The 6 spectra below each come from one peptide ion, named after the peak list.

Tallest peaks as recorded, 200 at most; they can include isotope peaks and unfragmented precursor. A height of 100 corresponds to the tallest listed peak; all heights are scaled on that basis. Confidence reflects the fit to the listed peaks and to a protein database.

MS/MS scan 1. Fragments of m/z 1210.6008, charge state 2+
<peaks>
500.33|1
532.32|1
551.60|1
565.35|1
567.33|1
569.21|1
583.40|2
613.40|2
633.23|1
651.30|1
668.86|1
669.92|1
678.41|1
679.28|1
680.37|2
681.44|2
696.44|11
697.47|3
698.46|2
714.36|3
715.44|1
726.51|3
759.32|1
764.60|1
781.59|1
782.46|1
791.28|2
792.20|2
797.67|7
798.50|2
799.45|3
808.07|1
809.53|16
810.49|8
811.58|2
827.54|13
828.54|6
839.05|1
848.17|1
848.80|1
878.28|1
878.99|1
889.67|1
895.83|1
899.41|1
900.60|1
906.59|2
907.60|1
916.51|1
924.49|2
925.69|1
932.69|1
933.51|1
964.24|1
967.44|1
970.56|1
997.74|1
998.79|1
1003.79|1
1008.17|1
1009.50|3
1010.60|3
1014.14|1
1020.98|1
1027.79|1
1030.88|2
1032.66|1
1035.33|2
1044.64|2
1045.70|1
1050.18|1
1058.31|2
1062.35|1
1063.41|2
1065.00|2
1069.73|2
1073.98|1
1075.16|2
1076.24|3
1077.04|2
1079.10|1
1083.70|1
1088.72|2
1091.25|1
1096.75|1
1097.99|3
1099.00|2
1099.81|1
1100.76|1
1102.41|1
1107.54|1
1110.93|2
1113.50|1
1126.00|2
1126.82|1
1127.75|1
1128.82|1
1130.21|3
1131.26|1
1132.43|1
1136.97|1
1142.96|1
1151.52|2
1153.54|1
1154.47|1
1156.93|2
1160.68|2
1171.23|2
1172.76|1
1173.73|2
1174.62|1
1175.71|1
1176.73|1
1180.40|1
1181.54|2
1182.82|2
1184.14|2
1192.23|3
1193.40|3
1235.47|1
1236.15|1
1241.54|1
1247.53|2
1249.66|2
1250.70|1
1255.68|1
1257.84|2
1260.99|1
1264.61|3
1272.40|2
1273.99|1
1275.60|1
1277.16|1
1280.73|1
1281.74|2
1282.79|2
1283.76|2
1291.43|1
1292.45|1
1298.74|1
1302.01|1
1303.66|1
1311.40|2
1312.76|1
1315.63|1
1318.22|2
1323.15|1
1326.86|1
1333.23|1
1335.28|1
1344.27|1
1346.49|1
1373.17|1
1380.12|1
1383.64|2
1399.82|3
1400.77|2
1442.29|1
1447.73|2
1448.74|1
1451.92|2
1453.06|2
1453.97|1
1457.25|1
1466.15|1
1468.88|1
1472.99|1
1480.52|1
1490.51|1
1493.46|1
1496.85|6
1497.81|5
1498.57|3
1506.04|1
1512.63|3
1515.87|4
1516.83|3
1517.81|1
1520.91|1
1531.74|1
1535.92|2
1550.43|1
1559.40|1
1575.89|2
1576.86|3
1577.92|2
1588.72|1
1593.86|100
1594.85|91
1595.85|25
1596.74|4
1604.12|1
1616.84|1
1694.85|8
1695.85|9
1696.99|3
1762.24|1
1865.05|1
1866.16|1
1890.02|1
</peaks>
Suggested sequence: ILAEEGLTPPPEEQQQQQEGAK (probable)
Precursor error: +0.1 ppm
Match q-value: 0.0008
Marked peaks:
1044.64 y9+
1173.73 y10+
1399.82 y12+
1496.85 y13+
1593.86 y14+
797.67 y14++
1694.85 y15+
726.51 b7+
827.54 b8+
1575.89 y14-H2O+
1576.86 y14-NH3+
809.53 b8-H2O+
799.45 a8+
810.49 b8-H2O+ iso1
828.54 b8+ iso1
1045.70 y9+ iso1
1174.62 y10+ iso1
1400.77 y12+ iso1
1497.81 y13+ iso1
1577.92 y14-NH3+ iso1
1594.85 y14+ iso1
1695.85 y15+ iso1

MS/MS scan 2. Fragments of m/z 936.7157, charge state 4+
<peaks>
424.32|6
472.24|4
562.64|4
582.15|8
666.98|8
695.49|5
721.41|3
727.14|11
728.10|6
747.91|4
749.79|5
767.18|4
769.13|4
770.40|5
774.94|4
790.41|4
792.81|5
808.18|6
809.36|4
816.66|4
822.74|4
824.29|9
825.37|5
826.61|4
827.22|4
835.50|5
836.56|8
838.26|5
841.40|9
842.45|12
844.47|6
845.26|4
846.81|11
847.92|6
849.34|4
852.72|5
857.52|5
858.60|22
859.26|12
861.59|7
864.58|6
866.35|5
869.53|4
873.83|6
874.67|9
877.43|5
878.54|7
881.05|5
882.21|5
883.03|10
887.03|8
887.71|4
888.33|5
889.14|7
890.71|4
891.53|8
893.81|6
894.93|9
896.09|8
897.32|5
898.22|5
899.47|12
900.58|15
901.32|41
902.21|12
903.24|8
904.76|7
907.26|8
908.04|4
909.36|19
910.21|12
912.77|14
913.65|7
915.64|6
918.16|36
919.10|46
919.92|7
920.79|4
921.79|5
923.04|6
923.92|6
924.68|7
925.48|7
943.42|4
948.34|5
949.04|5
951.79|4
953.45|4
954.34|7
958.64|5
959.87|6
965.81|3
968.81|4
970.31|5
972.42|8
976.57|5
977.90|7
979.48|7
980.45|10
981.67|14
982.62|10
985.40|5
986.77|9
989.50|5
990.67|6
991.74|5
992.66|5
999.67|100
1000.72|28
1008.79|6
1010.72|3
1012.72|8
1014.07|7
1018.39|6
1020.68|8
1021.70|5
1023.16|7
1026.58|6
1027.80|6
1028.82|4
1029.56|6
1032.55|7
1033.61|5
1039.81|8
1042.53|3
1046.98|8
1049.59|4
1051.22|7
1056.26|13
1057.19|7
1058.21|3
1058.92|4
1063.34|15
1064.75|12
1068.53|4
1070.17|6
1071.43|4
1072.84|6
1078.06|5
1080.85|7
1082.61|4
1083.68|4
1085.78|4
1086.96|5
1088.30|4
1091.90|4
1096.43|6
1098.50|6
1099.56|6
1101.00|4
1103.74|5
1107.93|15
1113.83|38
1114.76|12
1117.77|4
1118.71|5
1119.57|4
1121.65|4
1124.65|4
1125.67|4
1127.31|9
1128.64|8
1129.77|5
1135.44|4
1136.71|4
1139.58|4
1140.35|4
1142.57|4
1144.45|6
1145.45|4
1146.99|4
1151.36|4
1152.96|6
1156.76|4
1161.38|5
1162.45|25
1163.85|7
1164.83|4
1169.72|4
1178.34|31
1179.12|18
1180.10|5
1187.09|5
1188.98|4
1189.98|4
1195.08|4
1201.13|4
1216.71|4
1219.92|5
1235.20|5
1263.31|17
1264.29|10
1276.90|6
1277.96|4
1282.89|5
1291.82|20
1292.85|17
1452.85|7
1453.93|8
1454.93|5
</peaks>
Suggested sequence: IFYPSLSLAAVGGLEDLPGAGAEEAHDSVSSQALTDR (probable)
Precursor error: +0.3 ppm
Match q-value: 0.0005
Marked peaks:
1178.34 y11+
887.03 y17++
999.67 y20++
1056.26 y21++
1113.83 y22++
1263.31 y25++
842.45 y25+++
1291.82 y26++
918.16 y28+++
1162.45 b11+
986.77 b20++
859.26 y8-H2O+
1063.34 y10+ or b10+

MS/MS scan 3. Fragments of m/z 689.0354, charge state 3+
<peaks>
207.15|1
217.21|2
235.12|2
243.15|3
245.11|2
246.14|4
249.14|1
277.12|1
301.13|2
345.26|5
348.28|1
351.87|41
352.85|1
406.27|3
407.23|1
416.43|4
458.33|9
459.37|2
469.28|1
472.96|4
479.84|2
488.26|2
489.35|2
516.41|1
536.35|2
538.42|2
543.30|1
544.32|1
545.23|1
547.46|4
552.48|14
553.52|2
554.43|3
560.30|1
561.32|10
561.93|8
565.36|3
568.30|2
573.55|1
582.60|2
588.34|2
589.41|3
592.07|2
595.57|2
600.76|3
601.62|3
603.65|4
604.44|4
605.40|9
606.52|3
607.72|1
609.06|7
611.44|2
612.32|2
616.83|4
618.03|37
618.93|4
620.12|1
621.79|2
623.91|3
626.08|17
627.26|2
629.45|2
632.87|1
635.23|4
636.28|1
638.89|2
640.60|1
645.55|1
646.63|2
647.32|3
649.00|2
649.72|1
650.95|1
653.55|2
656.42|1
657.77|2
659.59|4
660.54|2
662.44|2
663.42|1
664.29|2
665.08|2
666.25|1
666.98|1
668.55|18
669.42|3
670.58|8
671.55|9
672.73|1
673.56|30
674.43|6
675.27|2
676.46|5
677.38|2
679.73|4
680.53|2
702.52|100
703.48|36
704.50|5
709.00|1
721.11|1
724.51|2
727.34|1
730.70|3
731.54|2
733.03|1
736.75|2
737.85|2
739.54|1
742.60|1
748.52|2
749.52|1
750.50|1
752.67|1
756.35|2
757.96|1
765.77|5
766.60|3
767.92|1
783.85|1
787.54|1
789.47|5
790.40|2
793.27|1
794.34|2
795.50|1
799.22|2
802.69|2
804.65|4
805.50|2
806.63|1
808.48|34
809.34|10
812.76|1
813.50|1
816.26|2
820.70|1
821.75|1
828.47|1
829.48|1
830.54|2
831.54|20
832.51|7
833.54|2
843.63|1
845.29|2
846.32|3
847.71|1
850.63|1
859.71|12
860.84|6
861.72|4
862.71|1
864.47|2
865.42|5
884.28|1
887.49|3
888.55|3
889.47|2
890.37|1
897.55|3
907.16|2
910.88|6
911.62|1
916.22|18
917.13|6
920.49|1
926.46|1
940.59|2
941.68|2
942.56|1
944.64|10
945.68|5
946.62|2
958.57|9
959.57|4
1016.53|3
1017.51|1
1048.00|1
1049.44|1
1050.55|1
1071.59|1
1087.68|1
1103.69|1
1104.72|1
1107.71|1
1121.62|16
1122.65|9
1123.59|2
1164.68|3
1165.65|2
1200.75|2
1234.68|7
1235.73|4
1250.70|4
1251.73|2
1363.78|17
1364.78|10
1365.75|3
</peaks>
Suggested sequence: AYISVHWTYLEPFLVAR (secure)
Precursor error: +0.5 ppm
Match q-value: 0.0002
Marked peaks:
246.14 y2+
345.26 y3+
458.33 y4+
605.40 y5+
702.52 y6+
351.87 y6++
831.54 y7+
944.64 y8+
472.96 y8++
554.43 y9++
859.71 y14++
916.22 y15++
235.12 b2+
671.55 b6+
958.57 b8+
1121.62 b9+
561.32 b9++
1234.68 b10+
618.03 b10++
1363.78 b11+
552.48 b9-H2O++
673.56 b11-H2O++
459.37 y4+ iso1
606.52 y5+ iso1
672.73 b6+ iso1
703.48 y6+ iso1
832.51 y7+ iso1
945.68 y8+ iso1
959.57 b8+ iso1
1122.65 b9+ iso1
1235.73 b10+ iso1
1364.78 b11+ iso1

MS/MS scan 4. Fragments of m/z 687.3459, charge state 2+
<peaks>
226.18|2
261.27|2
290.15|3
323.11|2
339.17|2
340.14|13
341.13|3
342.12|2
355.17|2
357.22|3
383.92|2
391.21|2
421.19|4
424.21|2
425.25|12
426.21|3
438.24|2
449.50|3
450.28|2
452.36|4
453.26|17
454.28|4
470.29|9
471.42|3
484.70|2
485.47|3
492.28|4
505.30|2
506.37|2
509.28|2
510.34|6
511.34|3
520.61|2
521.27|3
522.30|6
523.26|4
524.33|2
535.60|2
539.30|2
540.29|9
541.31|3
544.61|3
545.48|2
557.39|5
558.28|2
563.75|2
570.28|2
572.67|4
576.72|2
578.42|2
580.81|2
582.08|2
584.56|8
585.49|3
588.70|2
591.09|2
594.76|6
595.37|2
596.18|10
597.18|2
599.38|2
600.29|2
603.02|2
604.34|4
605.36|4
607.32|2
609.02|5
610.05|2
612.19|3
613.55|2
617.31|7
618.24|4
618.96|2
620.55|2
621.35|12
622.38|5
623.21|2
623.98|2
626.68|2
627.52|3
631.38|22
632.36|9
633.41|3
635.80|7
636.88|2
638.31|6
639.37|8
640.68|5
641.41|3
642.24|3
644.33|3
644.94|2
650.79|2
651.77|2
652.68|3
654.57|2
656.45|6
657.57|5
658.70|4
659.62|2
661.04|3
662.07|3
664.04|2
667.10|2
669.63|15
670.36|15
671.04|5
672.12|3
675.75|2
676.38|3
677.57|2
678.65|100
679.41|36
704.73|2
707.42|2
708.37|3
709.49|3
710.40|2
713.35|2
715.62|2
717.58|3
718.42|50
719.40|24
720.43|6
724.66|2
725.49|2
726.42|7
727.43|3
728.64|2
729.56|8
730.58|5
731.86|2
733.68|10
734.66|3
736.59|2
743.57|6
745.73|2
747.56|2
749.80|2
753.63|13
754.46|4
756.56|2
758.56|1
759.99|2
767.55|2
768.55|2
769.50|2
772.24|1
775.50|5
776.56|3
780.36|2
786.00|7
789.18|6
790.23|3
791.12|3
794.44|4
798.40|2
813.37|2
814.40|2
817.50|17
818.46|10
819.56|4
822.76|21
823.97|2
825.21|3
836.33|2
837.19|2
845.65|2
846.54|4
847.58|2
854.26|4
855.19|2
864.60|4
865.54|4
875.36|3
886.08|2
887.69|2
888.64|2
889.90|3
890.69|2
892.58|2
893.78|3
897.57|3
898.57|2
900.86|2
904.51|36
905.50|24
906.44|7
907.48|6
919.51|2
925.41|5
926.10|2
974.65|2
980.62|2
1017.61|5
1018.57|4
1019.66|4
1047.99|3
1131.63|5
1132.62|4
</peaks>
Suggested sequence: QNNLSVSPLMDR (secure)
Precursor error: +0.3 ppm
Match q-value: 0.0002
Marked peaks:
290.15 y2+
421.19 y3+
631.38 y5+
718.42 y6+
817.50 y7+
904.51 y8+
1017.61 y9+
1131.63 y10+
357.22 b3+
470.29 b4+
656.45 b6+
340.14 b3-NH3+
452.36 b4-H2O+
453.26 b4-NH3+
539.30 b5-H2O+
540.29 b5-NH3+
639.37 b6-NH3+
726.42 b7-NH3+
678.65 p-H2O++
454.28 b4-NH3+ iso1
471.42 b4+ iso1
541.31 b5-NH3+ iso1
632.36 y5+ iso1
719.40 y6+ iso1
727.43 b7-NH3+ iso1
818.46 y7+ iso1
905.50 y8+ iso1
1018.57 y9+ iso1
1132.62 y10+ iso1

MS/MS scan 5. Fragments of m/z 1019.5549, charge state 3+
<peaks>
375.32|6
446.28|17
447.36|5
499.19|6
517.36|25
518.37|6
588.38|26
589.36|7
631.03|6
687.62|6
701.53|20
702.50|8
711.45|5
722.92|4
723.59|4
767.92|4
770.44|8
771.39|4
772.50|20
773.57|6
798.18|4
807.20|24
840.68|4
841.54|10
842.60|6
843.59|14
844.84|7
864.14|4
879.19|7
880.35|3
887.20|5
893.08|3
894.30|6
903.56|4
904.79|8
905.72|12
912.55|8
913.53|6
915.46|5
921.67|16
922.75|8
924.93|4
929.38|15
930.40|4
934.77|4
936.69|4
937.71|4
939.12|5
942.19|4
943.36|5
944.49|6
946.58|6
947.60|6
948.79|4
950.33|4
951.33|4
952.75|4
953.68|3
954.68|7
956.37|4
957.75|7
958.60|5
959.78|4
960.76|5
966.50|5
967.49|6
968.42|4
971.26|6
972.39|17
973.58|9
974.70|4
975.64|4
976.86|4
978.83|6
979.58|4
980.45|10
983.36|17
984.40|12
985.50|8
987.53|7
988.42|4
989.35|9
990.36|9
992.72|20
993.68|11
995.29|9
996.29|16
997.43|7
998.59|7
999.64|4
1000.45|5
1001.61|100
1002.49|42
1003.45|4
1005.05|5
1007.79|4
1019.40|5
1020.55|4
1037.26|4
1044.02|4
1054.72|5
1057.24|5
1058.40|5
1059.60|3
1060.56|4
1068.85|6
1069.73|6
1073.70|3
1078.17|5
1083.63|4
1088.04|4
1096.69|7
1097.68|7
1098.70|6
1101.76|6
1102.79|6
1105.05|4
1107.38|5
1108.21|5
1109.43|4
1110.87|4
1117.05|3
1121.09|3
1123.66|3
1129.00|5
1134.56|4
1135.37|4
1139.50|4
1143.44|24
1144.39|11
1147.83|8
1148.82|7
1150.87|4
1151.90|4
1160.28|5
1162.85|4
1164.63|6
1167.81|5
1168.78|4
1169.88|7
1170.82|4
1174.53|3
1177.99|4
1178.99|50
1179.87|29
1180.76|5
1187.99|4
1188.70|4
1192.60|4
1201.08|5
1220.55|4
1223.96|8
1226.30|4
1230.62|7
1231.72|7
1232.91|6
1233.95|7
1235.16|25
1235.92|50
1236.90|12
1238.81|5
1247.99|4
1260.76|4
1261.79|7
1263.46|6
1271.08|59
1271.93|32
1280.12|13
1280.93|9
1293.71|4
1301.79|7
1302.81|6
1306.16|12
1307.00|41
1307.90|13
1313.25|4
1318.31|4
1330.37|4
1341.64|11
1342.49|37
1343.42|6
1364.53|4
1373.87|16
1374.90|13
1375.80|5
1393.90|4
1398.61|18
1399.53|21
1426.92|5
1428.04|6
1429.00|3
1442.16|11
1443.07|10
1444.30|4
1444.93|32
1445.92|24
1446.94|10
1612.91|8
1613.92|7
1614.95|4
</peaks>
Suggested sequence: VLATNPDPLPELLAPLTAEEEAAIAAALSR (secure)
Precursor error: -0.4 ppm
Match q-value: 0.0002
Marked peaks:
375.32 y3+
446.28 y4+
517.36 y5+
588.38 y6+
701.53 y7+
772.50 y8+
843.59 y9+
1230.62 y12+
1301.79 y13+
1612.91 y16+
807.20 y16++
1280.12 y25++
711.45 b7+
921.67 b9+
1260.76 b12+
1373.87 b13+
1444.93 b14+
1143.44 b22++
1178.99 b23++
1235.16 b24++
1271.08 b25++
1306.16 b26++
1341.64 b27++
1398.61 b28++
1442.16 b29++
1001.61 b10-NH3+
447.36 y4+ iso1
518.37 y5+ iso1
589.36 y6+ iso1
702.50 y7+ iso1
773.57 y8+ iso1
922.75 b9+ iso1
1002.49 b10-NH3+ iso1
1302.81 y13+ iso1
1374.90 b13+ iso1
1445.92 b14+ iso1
1613.92 y16+ iso1

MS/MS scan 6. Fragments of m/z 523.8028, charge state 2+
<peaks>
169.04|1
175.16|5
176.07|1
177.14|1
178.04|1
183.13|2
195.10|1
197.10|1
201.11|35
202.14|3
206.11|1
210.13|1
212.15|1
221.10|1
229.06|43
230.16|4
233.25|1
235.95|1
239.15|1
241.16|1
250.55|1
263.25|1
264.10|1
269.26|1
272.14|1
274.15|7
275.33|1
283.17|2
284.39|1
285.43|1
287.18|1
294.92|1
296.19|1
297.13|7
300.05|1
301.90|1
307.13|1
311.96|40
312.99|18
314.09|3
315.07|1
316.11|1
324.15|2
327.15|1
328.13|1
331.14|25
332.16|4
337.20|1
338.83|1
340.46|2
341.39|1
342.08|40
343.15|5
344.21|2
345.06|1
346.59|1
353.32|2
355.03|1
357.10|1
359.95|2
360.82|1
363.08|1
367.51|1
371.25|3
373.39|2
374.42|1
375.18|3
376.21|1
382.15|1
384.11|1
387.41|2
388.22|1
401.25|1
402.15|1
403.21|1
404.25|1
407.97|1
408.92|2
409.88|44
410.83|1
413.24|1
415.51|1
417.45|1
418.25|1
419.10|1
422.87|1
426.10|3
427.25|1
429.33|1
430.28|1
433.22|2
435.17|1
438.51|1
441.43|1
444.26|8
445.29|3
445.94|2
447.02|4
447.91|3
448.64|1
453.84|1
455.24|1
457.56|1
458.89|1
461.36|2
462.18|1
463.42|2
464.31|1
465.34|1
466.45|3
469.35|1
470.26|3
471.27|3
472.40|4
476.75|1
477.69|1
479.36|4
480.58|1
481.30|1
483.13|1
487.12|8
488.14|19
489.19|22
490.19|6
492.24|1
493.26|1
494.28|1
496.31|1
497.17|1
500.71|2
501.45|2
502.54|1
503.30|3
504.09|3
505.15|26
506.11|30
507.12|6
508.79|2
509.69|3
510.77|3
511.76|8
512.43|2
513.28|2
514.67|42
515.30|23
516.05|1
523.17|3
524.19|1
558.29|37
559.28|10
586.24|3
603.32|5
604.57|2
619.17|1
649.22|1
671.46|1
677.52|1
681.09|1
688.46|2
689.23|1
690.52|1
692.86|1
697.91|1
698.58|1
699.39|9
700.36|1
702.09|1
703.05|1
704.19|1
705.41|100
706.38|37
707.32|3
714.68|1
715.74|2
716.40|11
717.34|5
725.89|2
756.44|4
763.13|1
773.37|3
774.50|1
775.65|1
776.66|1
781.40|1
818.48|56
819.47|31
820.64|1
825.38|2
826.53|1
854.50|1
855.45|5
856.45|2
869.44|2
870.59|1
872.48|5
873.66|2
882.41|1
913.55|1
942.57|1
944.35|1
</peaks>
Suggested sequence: DLLFNLGVR (secure)
Precursor error: -0.9 ppm
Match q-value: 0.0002
Marked peaks:
175.16 y1+
274.15 y2+
331.14 y3+
444.26 y4+
558.29 y5+
705.41 y6+
818.48 y7+
409.88 y7++
229.06 b2+
342.08 b3+
489.19 b4+
603.32 b5+
716.40 b6+
773.37 b7+
872.48 b8+
471.27 b4-H2O+
586.24 b5-NH3+
699.39 b6-NH3+
756.44 b7-NH3+
855.45 b8-NH3+
201.11 a2+
514.67 p-H2O++
445.29 y4+ iso1
490.19 b4+ iso1
559.28 y5+ iso1
700.36 b6-NH3+ iso1
706.38 y6+ iso1
717.34 b6+ iso1
774.50 b7+ iso1
819.47 y7+ iso1
856.45 b8-NH3+ iso1
873.66 b8+ iso1

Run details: Species: Chlamydomonas reinhardtii. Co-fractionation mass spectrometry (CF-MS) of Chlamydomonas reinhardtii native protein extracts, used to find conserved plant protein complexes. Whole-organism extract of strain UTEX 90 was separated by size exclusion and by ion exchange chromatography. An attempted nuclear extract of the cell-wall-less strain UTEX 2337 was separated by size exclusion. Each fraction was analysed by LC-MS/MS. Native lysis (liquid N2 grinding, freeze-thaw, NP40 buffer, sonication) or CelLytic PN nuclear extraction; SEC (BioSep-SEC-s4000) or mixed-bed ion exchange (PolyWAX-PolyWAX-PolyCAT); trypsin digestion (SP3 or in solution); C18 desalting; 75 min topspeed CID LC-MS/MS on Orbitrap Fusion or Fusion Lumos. The proteins were cleaved with trypsin. Fragment tolerance: 0.5 m/z.